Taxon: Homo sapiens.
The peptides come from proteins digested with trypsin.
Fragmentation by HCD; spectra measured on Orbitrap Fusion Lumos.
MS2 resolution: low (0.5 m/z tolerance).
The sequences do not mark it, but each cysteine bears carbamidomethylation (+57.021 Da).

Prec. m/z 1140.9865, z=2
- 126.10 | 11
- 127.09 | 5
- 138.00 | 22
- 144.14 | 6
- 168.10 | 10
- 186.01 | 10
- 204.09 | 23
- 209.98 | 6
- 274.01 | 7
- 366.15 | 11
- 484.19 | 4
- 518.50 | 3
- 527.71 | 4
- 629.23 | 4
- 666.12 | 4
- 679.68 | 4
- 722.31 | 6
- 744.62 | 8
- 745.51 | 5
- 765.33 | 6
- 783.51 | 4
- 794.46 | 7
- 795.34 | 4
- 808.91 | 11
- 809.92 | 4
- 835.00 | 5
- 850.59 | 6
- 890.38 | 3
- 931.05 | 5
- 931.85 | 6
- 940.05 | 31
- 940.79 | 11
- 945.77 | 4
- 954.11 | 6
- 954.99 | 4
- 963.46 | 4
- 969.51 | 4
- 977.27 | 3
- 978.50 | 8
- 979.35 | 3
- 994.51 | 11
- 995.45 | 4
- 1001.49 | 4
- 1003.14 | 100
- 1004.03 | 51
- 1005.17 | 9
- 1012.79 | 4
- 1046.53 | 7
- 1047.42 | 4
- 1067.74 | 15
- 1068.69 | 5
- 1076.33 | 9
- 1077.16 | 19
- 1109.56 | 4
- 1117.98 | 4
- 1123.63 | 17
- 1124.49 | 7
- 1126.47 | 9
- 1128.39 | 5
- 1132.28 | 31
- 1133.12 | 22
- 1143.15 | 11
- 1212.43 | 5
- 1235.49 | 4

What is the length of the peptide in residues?
The peptide has 19 residues.

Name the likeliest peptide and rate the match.
#1 GSEEYRAPRPQSEESWDEE (confidence 99%)

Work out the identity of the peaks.
1003.14 -> b17^2; 940.05 -> y15^2; 1132.28 -> prec-18^2; 1067.74 -> b18^2; 808.91 -> b14^2; 1126.47 -> b10-17; 744.62 -> y12^2 or b13^2; 274.01 -> b3; 1046.53 -> b9; 722.31 -> b6; 765.33 -> a7; 1235.49 -> y10; 1047.42 -> b9+i; 890.38 -> b8

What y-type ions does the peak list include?
y10 and y15.

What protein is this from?
Secretogranin-1 (CHGB, P05060), residues 366 to 384.

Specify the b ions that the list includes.
b3, b6, b8, b9, b14, b17 and b18.

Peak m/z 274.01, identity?
The peak at m/z 274.01 belongs to b3, i.e. the first 3 residues (GSE), charge 1+.